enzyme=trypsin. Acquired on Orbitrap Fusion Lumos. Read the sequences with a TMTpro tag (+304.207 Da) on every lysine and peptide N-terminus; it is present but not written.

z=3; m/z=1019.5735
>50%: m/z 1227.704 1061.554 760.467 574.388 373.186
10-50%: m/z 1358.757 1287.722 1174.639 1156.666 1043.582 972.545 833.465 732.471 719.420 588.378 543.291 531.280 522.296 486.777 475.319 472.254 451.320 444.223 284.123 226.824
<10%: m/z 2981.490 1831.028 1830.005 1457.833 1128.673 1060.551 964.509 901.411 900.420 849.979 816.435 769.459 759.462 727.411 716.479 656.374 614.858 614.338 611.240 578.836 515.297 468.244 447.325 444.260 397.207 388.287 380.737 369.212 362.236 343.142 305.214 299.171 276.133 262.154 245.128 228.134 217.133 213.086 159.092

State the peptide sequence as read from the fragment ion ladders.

Precursor record: m/z 1019.5735 | charge 3+ | neutral mass 3055.699 Da.

y series, read from the C-terminus, beginning at water plus a proton (19.018):
y1 451.320: +432.302 = K(+304.21)
y2 588.378: +137.058 = H
y3 719.420: +131.042 = M
y4 833.465: +114.045 = N
y5 964.509: +131.044 = M
y6 1061.554: +97.045 = P
y7 1174.639: +113.085 = L/I
y8 1287.722: +113.083 = L/I
y9 1358.757: +71.035 = A
y10 1457.833: +99.076 = V
y 1830.005: +372.172 = maybe W + W
Between the last y ion and the whole peptide (MH+): 1226.70 = a gap, not read here

Take a proton (1.007) as the start and read the b series from the N-terminus:
b1 362.236: +361.229 = G with the terminal +304.21
b2 475.319: +113.083 = L/I
b3 574.388: +99.069 = V
b4 760.467: +186.079 = W
b6 972.545: +212.078 = a gap that may be D + P (this step gives no order)
b7 1043.582: +71.037 = A
b8 1156.666: +113.084 = L/I
b9 1227.704: +71.038 = A

Putting the steps together: GLVW[212.078]ALA[372.172]VALLPMNMHK. This is not a full sequence. Each L may be isoleucine.

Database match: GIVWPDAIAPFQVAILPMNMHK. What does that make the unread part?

212.078 = PD (calculated 212.080)
372.172 = PFQ (calculated 372.180)
Its calculated mass is 3055.700 Da, and the precursor gives 3055.699.

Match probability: 99%
Explained peaks: 451.320 is y1 | 588.378 is y2 | 719.420 is y3 | 833.465 is y4 | 964.509 is y5 | 1061.554 is y6 | 531.280 is y6^2 | 1174.639 is y7 | 1287.722 is y8 | 1358.757 is y9 | 1457.833 is y10 | 1830.005 is y13 | 362.236 is b1 | 475.319 is b2 | 574.388 is b3 | 760.467 is b4 | 972.545 is b6 | 1043.582 is b7 | 1156.666 is b8 | 1227.704 is b9 | 816.435 is y4-NH3 | 447.325 is a2 | 732.471 is a4 | 1128.673 is a8 | 213.086 is internal PD | 217.133 is internal PF-CO | 228.134 is internal QV | 245.128 is internal PF | 276.133 is internal FQ | 284.123 is internal PDA | 299.171 is internal QVA | 343.142 is internal PMN | 373.186 is internal PFQ | 397.207 is internal PDAI | 444.223 is internal APFQ | 468.244 is internal PDAIA | 472.254 is internal PFQV | 543.291 is internal PFQVA | 611.240 is internal PMNMH | 656.374 is internal PFQVAI | 159.092 is immonium W | 305.214 is cleaved tag